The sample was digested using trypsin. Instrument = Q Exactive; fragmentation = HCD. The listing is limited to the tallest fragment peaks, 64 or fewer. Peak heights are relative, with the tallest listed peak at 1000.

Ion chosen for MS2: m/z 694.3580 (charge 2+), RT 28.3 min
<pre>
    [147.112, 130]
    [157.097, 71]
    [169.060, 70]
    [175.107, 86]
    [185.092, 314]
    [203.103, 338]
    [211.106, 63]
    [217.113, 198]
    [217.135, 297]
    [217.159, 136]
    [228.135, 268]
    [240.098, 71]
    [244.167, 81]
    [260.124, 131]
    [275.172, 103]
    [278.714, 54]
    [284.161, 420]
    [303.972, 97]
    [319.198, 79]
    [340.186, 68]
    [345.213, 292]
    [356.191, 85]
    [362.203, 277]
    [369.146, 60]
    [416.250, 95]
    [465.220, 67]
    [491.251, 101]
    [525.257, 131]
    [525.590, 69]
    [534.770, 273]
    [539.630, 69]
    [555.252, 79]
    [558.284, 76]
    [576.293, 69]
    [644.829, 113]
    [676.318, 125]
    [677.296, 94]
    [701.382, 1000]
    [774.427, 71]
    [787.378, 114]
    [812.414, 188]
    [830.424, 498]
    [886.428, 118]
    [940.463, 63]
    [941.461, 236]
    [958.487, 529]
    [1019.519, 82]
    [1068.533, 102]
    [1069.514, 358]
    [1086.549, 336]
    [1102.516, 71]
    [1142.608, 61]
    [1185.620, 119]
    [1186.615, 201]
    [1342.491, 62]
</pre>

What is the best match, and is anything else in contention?
TTVQQEPLESGAK
Certainty: 0.99

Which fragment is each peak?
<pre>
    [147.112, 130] y1
    [157.097, 71] n/a
    [169.060, 70] n/a
    [175.107, 86] a2
    [185.092, 314] b2-H2O
    [203.103, 338] b2
    [211.106, 63] n/a
    [217.113, 198] n/a
    [217.135, 297] n/a
    [217.159, 136] n/a
    [228.135, 268] internal VQ
    [240.098, 71] n/a
    [244.167, 81] n/a
    [260.124, 131] n/a
    [275.172, 103] y3
    [278.714, 54] n/a
    [284.161, 420] b3-H2O
    [303.972, 97] n/a
    [319.198, 79] n/a
    [340.186, 68] internal EPL
    [345.213, 292] n/a
    [356.191, 85] internal VQQ
    [362.203, 277] y4
    [369.146, 60] n/a
    [416.250, 95] n/a
    [465.220, 67] n/a
    [491.251, 101] y5
    [525.257, 131] n/a
    [525.590, 69] n/a
    [534.770, 273] y10-H2O++
    [539.630, 69] n/a
    [555.252, 79] n/a
    [558.284, 76] b5
    [576.293, 69] n/a
    [644.829, 113] n/a
    [676.318, 125] n/a
    [677.296, 94] n/a
    [701.382, 1000] y7
    [774.427, 71] n/a
    [787.378, 114] n/a
    [812.414, 188] y8-H2O
    [830.424, 498] y8
    [886.428, 118] n/a
    [940.463, 63] y9-H2O
    [941.461, 236] y9-NH3
    [958.487, 529] y9
    [1019.519, 82] n/a
    [1068.533, 102] y10-H2O
    [1069.514, 358] y10-NH3
    [1086.549, 336] y10
    [1102.516, 71] n/a
    [1142.608, 61] n/a
    [1185.620, 119] y11
    [1186.615, 201] n/a
    [1342.491, 62] n/a
</pre>